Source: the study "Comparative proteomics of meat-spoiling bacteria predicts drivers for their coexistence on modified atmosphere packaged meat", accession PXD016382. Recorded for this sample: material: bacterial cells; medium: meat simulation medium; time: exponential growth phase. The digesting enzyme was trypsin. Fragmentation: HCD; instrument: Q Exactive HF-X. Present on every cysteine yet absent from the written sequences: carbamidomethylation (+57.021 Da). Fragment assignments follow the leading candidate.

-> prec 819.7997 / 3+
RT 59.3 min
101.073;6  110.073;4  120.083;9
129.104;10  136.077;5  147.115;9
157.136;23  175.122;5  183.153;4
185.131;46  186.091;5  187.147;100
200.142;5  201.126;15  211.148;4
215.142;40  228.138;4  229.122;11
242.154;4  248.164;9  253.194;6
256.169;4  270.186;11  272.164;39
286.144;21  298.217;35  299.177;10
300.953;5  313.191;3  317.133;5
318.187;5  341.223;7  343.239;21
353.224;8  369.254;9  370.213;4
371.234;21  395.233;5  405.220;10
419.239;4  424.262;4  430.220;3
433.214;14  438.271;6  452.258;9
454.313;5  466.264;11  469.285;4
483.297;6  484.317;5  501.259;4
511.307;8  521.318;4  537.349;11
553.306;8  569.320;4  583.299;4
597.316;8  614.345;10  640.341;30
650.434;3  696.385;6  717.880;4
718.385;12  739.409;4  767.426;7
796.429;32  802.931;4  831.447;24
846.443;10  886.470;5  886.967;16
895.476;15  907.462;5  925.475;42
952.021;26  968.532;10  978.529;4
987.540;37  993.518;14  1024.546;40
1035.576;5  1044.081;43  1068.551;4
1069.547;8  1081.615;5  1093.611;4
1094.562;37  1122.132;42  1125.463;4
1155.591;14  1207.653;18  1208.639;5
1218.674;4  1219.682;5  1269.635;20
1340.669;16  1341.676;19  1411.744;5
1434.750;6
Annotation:
101.073 → imm. Q
110.073 → imm. H
129.104 → y1-H2O
147.115 → y1
186.091 → internal QG
187.147 → a2
201.126 → internal LS
215.142 → b2
228.138 → internal GAV
242.154 → internal LQ
270.186 → internal IGV
272.164 → b3
299.177 → internal LQG
313.191 → internal ALQ
341.223 → internal GVLA
343.239 → a4
353.224 → b4-H2O
370.213 → internal ALQG
371.234 → b4
484.317 → b5
511.307 → y5
537.349 → b6-H2O
650.434 → b7-H2O
717.880 → y13++
802.931 → y15++
831.447 → y16++
886.470 → y17-H2O++
886.967 → y17-NH3++
895.476 → y17++
952.021 → y18++
968.532 → y9
978.529 → y19-H2O++
987.540 → y19++
1035.576 → y20-NH3++
1044.081 → y20++
1081.615 → y10
1093.611 → y21++
1122.132 → y22++
1218.674 → y11
1219.682 → y11 isotope
1434.750 → y13
Putative peptide: TIGVLALQGAVSEHLSQIEGLGHK [0.99]
Error: +15.7 ppm; Protein: glutaminase (pdxT, A0A1D2L149); Location: 3-26
Probably mixed in: ALIANMVEGVSTGFTK (2+, m/z 819.44): b2 185.131, y2 248.164, b3 298.217, b4 369.254, y3 395.233, y4 452.258, b5 483.297, y5 553.306, b6 614.345, y6 640.341, y7 739.409, y8 796.429, y9 925.475, y10 1024.546, y11 1155.591, y12 1269.635, y13 1340.669